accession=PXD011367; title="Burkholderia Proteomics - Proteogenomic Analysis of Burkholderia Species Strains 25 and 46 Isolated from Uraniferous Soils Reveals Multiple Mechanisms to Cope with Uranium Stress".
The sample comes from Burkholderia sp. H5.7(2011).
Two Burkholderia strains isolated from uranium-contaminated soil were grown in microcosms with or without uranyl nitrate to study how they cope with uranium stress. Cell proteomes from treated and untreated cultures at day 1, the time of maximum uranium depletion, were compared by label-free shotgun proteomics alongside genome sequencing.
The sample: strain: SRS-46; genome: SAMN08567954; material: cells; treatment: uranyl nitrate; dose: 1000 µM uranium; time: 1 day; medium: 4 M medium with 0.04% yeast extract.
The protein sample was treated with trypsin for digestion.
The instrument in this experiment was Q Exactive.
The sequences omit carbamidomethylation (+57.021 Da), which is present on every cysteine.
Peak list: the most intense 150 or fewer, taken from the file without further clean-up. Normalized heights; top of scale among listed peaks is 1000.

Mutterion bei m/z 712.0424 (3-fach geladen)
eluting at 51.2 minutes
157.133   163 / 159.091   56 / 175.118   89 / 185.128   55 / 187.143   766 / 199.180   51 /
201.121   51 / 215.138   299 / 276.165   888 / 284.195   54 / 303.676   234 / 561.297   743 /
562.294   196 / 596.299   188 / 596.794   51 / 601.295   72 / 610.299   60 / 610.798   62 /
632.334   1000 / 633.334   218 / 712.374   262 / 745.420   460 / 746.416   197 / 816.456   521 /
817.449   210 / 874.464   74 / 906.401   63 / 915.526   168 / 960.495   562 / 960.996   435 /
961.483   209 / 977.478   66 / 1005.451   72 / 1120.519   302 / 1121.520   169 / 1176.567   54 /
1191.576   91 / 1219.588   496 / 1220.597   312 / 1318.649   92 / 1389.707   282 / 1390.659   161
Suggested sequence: TLGDYLRDEGVVAIAGIDTR (confidence 99%)
Chemical formula: C92H152N26O32
Share of listed intensity explained: 79%
Backbone bonds with an ion: 10 of 19
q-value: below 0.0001
Observed mass: 2133.105 Da
Ions assigned: 157.133 [internal AI-CO], 175.118 [y1], 185.128 [internal AI], 187.143 [a2], 215.138 [b2], 276.165 [y2], 284.195 [internal VAI], 561.297 [y5], 601.295 [b11-H2O++], 610.299 [b11++], 610.798 [b11++ isotope], 632.334 [y6], 633.334 [y6 isotope], 745.420 [y7], 816.456 [y8], 874.464 [y16++], 915.526 [y9], 960.495 [y18++], 960.996 [y18++ isotope], 1120.519 [b10], 1121.520 [b10 isotope], 1219.588 [b11], 1220.597 [b11 isotope], 1318.649 [b12], 1389.707 [b13]